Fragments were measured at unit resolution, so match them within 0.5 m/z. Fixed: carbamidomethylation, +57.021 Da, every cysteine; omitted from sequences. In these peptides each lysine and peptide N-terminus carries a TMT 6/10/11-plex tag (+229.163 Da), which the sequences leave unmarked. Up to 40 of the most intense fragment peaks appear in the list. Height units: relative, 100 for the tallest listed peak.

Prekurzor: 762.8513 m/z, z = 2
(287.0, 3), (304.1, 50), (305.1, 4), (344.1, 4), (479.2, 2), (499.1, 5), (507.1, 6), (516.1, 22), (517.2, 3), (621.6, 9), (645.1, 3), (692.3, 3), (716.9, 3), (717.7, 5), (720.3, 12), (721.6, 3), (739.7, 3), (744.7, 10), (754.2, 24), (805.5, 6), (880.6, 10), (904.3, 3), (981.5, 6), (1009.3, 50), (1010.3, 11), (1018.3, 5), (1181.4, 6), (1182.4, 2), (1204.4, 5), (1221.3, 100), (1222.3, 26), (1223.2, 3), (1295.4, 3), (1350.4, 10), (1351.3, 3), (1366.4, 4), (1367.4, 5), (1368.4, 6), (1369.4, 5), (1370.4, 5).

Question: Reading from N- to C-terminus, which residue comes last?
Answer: Arginine, written R.

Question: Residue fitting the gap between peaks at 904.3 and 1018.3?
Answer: Here the gap is 114.0, a match for asparagine (N) with its residue mass of 114.0.

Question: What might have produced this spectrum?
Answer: NYNVCEPDER, high, 99%

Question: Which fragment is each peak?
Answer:
1221.3	b8
304.1	y2
1009.3	b6
1222.3	b8 M+1
516.1	y4
720.3	b4
1010.3	b6 M+1
880.6	b5
1350.4	b9
621.6	b3
1181.4	y9
981.5	a6
507.1	b2
1204.4	b8-NH3
1018.3	y8
499.1	y4-NH3
344.1	b1
287.0	y2-NH3
517.2	y4 M+1
1351.3	b9 M+1
904.3	y7
645.1	y5
692.3	a4
479.2	a2
1182.4	y9 M+1

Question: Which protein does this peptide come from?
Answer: Adenylyltransferase and sulfurtransferase UBA4 (UBA4, P38820), residues 315 to 324.

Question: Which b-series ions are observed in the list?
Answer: b1, b2, b3, b4, b5, b6, b8 and b9.

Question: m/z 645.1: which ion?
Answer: The ion at m/z 645.1 is y5, corresponding to the last 5 residues (EPDER), charge 1+.

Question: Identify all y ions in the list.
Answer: y2, y4, y5, y7, y8 and y9.